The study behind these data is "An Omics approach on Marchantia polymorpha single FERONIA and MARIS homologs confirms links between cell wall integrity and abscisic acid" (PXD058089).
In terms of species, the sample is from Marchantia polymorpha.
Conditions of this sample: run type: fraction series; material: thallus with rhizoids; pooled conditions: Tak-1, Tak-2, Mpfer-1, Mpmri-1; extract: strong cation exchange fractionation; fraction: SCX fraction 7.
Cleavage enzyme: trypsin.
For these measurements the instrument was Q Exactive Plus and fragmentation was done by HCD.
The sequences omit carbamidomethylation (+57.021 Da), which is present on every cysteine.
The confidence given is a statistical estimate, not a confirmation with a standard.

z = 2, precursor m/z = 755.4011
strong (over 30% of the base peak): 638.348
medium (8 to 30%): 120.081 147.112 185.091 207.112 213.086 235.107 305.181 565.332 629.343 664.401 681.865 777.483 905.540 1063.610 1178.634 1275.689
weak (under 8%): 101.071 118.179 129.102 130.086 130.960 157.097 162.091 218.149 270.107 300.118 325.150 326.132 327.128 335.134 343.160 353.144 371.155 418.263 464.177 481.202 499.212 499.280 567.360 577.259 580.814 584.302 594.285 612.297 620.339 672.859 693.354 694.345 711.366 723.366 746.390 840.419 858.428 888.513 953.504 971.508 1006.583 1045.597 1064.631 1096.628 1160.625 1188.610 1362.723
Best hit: FSPDGTQLVFLSAK, high, 99%
PTMs: none
Calculated monoisotopic mass: 1508.7875 Da
Precursor error: +0.1 ppm
Bond coverage: 13 of 13
Observed mass: 1508.788 Da
Fragment ions: 101.07 (Q immonium); 120.08 (F immonium); 129.10 (y1-H2O); 130.09 (y1-NH3); 147.11 (y1); 157.10 (SP-CO internal); 185.09 (SP internal); 207.11 (a2); 213.09 (PD internal); 218.15 (y2); 235.11 (b2); 270.11 (PDG internal); 300.12 (SPD internal); 305.18 (y3); 371.16 (PDGT internal); 418.26 (y4); 499.21 (PDGTQ internal); 565.33 (y5); 580.81 (y11-H2O(2+)); 612.30 (PDGTQL internal); 629.34 (y12-H2O(2+)); 638.35 (y12(2+)); 664.40 (y6); 672.86 (y13-H2O(2+)); 681.87 (y13(2+)); 746.39 (precursor-H2O(2+)); 777.48 (y7); 888.51 (y8-NH3); 905.54 (y8); 1006.58 (y9); 1045.60 (y10-H2O); 1063.61 (y10); 1160.63 (y11-H2O); 1178.63 (y11); 1275.69 (y12); 1362.72 (y13)